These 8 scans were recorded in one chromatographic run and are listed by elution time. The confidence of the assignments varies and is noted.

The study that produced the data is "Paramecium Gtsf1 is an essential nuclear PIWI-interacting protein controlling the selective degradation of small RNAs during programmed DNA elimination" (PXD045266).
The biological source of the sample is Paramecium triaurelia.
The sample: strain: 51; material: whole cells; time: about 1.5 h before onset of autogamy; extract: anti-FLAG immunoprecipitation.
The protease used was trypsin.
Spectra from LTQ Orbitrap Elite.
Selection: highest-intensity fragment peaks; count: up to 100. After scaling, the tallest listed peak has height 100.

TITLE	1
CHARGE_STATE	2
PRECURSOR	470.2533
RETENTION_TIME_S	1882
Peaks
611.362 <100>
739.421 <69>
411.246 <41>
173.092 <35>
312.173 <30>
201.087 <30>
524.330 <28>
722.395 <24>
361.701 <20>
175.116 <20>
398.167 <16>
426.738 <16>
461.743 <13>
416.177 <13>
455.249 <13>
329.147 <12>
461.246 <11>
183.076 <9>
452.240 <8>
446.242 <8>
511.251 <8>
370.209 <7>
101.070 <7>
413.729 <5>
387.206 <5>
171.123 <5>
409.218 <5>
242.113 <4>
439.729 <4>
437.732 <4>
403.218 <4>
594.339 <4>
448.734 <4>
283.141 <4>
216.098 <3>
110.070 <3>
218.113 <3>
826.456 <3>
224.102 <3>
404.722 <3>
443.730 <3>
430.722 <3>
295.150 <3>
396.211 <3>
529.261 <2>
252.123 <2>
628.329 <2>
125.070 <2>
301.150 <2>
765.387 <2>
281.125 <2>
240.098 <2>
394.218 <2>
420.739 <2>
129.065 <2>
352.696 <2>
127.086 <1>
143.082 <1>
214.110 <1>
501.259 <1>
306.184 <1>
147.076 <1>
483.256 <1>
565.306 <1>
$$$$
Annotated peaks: no assignments
Best candidate: unidentified
Neutral mass: 938.492 Da

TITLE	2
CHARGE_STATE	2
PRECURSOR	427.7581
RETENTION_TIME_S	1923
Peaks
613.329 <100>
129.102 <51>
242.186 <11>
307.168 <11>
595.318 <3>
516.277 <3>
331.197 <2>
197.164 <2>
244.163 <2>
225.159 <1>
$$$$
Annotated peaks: [(613.33, "y5"), (307.17, "y5²⁺"), (242.19, "b2 +KL"), (595.32, "b5 +DTH"), (129.10, "y1-H2O"), (225.16, "b2-NH3")]
Best candidate: KLDTHIK (0.45)
Neutral mass: 853.502 Da

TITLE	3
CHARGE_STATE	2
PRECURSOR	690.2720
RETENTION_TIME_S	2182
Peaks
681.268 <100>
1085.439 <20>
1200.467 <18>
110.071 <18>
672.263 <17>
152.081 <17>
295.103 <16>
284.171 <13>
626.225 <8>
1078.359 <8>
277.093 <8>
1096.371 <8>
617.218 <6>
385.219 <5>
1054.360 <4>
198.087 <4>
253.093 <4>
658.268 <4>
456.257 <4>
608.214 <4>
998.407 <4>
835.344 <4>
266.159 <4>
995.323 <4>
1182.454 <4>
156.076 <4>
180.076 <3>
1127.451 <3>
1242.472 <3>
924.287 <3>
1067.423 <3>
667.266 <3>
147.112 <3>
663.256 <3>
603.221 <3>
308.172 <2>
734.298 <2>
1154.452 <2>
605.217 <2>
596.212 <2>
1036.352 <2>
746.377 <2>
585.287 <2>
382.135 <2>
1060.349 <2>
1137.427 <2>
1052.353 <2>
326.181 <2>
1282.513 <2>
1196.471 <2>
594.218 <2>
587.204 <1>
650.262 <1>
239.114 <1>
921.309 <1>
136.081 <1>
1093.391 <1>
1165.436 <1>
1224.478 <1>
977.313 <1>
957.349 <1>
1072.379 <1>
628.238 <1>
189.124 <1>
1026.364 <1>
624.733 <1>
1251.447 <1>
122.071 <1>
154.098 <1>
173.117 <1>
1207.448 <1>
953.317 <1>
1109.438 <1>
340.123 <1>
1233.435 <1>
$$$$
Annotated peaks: no assignments
Best candidate: unidentified
Neutral mass: 1378.529 Da

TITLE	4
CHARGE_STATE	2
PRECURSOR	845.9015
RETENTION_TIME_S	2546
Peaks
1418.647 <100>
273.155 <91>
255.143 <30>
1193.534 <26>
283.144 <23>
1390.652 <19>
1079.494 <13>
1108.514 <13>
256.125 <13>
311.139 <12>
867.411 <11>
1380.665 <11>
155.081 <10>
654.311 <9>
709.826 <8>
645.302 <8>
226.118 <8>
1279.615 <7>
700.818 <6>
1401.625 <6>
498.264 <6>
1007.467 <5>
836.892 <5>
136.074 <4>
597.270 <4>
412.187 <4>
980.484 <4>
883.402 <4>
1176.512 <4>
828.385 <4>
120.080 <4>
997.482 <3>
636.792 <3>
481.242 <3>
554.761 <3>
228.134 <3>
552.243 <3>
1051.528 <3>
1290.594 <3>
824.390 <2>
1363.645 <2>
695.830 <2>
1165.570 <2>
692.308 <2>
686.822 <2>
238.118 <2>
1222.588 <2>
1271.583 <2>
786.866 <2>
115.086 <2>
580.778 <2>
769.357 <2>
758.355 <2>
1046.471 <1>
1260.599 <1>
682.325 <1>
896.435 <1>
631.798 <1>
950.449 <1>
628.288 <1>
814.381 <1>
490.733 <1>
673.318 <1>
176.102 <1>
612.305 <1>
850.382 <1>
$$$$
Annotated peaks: no assignments
Best candidate: unknown
Neutral mass: 1689.788 Da

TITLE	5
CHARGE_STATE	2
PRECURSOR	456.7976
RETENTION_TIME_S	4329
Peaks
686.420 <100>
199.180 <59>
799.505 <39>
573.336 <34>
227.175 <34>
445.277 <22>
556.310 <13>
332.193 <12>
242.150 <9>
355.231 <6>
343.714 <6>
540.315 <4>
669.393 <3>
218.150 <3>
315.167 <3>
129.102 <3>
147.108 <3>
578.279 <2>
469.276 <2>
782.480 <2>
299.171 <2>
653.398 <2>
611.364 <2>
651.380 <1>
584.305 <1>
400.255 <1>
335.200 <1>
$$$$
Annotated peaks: [(218.15, "y2 +AK"), (332.19, "y3 +N"), (445.28, "y4 +L"), (573.34, "y5 +Q"), (686.42, "y6 +I"), (343.71, "y6²⁺"), (799.51, "y7 +L"), (400.26, "y7²⁺"), (227.18, "b2 +IL"), (129.10, "y1-H2O"), (315.17, "y3-NH3"), (556.31, "y5-NH3"), (669.39, "y6-NH3"), (335.20, "y6-NH3²⁺"), (782.48, "y7-NH3"), (199.18, "a2"), (242.15, "int IQ"), (299.17, "int LNA"), (355.23, "int LIQ"), (469.28, "int IQLN")]
Best candidate: ILIQLNAK (0.95)
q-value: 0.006
Neutral mass: 911.581 Da

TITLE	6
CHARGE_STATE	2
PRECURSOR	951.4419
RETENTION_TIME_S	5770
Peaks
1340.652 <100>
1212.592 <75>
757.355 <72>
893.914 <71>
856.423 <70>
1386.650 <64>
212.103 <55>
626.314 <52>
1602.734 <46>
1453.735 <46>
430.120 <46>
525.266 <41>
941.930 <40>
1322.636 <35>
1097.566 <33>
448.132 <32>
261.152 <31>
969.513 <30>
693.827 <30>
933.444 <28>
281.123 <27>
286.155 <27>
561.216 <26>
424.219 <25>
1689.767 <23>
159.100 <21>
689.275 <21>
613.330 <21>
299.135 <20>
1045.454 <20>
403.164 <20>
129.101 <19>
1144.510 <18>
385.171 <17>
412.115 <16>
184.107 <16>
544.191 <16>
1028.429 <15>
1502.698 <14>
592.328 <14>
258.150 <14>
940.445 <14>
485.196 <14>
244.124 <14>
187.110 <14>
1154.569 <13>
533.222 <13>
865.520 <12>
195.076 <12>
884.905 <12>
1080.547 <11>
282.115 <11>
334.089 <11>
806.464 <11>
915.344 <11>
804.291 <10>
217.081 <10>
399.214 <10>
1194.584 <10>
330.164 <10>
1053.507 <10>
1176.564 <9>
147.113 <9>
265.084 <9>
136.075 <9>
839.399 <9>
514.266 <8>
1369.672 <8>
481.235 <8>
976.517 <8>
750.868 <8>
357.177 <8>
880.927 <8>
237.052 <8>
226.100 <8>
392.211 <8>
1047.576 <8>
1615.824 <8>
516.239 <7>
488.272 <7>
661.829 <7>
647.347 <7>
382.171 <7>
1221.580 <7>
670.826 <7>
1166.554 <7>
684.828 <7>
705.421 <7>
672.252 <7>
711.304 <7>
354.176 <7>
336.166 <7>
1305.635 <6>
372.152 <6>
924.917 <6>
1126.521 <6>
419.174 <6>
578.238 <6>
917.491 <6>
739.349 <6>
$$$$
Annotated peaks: no assignments
Best candidate: not identified
Neutral mass: 1900.869 Da
A peptide near this m/z would explain some peaks: NPSC(mmts)IQDQIVMTTYNK (2+), giving y1 147.11, b2 212.10, b3 299.14, y3 424.22, b4 448.13, y4 525.27, b5 561.22, y5 626.31, b6 689.28, y6 757.36, y7 856.42, y8 969.51, y9 1097.57, b10 1144.51, y10 1212.59, y11 1340.65, y12 1453.74, y13 1602.73, y14 1689.77

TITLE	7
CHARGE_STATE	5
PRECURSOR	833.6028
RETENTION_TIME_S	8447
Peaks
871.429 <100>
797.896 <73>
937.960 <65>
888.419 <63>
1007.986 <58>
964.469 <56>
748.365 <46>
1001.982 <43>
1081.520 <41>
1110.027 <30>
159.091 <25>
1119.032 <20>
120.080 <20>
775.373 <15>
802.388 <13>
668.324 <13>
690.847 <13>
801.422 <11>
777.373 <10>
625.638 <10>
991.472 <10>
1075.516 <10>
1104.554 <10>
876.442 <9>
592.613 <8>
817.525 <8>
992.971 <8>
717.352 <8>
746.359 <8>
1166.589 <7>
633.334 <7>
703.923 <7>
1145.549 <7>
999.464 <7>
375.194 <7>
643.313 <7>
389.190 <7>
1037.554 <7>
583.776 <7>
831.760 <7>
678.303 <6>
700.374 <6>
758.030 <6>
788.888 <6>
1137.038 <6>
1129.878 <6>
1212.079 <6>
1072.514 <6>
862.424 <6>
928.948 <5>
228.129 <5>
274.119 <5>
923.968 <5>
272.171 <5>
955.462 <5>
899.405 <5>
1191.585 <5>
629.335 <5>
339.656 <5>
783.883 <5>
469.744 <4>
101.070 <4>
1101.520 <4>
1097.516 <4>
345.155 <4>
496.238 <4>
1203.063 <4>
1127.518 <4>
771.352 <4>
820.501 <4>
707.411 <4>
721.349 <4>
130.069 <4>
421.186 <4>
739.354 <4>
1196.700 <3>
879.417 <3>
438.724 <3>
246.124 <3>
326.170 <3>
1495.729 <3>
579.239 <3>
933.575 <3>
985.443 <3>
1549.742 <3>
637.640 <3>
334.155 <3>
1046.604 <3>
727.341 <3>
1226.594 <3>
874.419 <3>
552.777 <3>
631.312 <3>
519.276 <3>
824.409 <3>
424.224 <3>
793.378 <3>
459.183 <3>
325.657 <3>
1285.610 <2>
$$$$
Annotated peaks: no assignments
Best candidate: no peptide assigned
Neutral mass: 4162.978 Da

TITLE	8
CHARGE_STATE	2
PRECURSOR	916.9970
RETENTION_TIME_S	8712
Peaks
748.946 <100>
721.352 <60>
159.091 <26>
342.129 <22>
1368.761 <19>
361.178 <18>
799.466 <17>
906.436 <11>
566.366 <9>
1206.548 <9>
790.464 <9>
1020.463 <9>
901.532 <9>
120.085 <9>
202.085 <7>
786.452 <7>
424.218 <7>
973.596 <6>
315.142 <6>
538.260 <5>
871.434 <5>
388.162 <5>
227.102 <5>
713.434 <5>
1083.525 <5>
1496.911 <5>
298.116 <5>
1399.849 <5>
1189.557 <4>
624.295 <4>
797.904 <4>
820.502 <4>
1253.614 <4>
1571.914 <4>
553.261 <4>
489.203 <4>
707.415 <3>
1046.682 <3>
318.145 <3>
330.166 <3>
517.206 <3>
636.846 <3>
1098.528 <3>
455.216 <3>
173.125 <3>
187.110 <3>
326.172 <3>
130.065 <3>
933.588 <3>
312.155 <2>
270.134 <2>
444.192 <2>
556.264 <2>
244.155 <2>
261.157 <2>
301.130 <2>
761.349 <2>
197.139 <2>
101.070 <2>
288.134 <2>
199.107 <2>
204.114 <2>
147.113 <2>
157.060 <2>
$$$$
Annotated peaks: no assignments
Best candidate: no reliable match
Neutral mass: 1831.979 Da